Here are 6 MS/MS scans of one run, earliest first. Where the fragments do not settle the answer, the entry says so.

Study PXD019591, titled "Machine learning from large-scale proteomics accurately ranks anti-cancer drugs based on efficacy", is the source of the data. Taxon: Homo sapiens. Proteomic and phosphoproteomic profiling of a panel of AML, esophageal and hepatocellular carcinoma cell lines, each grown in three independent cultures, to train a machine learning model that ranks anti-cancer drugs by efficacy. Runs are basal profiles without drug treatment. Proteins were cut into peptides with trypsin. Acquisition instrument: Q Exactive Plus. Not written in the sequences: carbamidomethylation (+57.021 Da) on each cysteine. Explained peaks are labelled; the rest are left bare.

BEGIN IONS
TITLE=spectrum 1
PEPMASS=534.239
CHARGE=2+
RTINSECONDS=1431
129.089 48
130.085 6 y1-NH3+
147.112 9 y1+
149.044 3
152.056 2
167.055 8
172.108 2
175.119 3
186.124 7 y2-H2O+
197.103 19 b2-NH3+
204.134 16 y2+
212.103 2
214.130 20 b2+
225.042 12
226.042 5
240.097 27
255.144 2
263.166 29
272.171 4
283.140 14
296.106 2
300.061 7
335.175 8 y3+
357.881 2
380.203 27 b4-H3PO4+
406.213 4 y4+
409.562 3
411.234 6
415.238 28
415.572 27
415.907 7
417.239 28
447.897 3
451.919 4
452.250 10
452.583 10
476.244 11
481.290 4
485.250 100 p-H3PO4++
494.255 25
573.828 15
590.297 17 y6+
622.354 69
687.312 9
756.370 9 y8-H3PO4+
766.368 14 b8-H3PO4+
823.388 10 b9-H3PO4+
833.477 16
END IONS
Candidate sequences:
1. GRPS(ph)PSAMGK (99%)
PTMs: phosphorylation on S4
Organism: Homo sapiens

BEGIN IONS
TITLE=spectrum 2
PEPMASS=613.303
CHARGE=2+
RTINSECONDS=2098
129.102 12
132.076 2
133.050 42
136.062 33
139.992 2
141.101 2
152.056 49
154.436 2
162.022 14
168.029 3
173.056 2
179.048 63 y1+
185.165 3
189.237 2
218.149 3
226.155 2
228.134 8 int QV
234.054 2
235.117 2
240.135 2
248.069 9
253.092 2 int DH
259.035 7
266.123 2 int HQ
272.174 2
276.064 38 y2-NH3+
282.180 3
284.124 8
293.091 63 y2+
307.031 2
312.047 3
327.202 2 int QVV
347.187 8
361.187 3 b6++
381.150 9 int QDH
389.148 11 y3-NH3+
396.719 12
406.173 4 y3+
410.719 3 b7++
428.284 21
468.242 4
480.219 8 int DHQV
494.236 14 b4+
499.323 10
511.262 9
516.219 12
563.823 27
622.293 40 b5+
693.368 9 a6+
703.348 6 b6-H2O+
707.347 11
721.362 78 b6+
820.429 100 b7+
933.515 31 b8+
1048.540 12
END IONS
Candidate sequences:
1. IQDHQVVINC (99%)
PTMs: only the fixed ones
Organism: Homo sapiens

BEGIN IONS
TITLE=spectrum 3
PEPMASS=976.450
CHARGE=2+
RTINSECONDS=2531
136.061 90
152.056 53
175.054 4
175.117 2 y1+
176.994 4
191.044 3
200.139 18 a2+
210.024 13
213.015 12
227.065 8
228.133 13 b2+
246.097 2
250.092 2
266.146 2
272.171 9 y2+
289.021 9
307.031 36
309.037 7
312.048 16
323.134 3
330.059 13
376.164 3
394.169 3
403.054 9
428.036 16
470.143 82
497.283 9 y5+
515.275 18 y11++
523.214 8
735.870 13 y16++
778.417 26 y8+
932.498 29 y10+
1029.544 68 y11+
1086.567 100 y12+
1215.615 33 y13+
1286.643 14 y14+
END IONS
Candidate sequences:
1. NLSS(ph)PSAEGPPGPPSGPAPR (70%)
2. NLS(ph)SPSAEGPPGPPSGPAPR (25%)
Organism: Homo sapiens

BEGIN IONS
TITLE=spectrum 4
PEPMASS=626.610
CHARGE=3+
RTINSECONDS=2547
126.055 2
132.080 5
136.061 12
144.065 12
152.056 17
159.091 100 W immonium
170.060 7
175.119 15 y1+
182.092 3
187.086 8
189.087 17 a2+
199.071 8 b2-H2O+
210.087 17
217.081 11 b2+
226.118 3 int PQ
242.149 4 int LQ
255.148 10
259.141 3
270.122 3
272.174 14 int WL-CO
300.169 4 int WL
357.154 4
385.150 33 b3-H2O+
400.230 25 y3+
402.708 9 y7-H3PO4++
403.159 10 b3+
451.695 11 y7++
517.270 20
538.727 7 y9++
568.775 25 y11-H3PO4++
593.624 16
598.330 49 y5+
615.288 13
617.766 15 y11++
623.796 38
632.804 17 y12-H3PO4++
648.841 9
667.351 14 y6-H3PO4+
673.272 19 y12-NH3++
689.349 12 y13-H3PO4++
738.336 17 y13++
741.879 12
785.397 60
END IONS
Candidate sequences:
1. DTWLQSASSHS(ph)PTPQR (98%)
PTMs: phosphorylation on S11
Organism: Homo sapiens

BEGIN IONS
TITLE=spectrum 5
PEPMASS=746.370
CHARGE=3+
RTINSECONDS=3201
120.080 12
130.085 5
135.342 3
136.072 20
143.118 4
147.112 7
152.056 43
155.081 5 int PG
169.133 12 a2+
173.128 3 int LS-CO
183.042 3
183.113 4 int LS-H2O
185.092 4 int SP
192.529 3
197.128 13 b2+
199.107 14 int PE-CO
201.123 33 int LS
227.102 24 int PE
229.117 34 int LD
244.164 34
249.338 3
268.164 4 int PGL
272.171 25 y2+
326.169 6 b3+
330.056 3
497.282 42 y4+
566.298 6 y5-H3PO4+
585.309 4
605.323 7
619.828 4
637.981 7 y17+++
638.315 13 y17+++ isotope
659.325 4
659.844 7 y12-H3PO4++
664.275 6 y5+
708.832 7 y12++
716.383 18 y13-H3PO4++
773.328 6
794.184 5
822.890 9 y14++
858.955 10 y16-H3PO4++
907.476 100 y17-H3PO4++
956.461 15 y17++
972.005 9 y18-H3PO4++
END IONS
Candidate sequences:
1. VPEPGLDLSLSPRPDS(ph)PQPR (90%)
PTMs: phosphorylation on S16
Organism: Homo sapiens

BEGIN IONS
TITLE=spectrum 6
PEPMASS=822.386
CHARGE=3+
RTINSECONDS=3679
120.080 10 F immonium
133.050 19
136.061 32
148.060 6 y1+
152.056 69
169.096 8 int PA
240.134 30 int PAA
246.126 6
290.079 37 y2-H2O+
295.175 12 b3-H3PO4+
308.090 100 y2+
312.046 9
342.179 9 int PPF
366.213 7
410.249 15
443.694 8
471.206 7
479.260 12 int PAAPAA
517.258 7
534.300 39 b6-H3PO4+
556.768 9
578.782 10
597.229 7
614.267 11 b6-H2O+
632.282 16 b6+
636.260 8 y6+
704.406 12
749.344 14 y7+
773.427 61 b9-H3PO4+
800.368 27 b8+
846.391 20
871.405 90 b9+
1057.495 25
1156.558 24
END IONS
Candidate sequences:
1. S(ph)PKPAAPAAPPFSSSSGVLGTGLCE (90%)
PTMs: phosphorylation on S1
Organism: Homo sapiens